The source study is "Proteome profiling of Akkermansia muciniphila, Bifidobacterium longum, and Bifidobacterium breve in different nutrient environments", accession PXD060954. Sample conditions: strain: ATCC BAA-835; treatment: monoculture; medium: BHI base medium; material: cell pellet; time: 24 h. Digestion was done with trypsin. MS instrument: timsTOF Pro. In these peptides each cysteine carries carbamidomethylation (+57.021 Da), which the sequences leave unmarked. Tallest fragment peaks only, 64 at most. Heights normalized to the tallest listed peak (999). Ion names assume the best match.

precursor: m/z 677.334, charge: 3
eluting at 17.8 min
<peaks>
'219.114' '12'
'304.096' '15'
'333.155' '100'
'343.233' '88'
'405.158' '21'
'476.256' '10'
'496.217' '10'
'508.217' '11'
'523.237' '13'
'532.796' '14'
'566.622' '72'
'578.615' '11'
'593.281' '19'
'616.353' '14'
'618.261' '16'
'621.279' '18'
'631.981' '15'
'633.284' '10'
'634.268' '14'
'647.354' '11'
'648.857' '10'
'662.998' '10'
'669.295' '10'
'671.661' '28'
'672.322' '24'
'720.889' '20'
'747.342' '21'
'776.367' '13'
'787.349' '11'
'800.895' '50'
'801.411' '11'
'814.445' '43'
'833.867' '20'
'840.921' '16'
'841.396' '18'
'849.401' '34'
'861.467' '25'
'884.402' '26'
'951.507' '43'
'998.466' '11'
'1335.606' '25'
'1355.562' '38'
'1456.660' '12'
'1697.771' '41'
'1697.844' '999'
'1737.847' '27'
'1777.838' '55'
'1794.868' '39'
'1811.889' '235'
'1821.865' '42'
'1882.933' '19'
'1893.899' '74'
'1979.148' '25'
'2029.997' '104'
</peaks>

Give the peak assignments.
- 343.233: y3
- 616.353: y5
- 814.445: y7
- 951.507: y8
- 476.256: y8²⁺
- 532.796: y9²⁺
- 647.354: y11²⁺
- 720.889: y12²⁺
- 800.895: y13²⁺
- 1697.844: y14
- 566.622: y14³⁺
- 1811.889: y15
- 1882.933: y16
- 219.114: b2
- 333.155: b3
- 840.921: y14-NH3²⁺
- 1794.868: y15-NH3
- 884.402: b15-NH3²⁺
- 671.661: precursor-NH3³⁺
- 2029.997: precursor
- 405.158: int(PCF)
- 634.268: int(PCFTQ)
- 747.342: int(PCFTQI)

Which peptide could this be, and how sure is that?
FANPCFTQIHPTCIPVK, 0.99